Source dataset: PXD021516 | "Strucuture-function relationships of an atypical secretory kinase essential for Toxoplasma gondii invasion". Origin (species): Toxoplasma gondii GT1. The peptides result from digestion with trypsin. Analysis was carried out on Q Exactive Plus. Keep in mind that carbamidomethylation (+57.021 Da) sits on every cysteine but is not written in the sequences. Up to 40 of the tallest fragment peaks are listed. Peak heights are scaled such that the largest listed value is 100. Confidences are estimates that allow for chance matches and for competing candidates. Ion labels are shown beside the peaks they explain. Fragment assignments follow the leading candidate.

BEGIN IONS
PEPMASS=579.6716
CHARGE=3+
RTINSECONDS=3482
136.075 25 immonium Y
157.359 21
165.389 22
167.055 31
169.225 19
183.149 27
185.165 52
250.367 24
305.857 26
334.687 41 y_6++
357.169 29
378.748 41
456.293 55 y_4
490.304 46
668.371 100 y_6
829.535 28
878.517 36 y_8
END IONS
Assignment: LDQLIYIPLPDLPAR
Reliability: possible, 60%
Competing matches: anything else (possible, 40%)
Precursor neutral mass: 1735.993 Da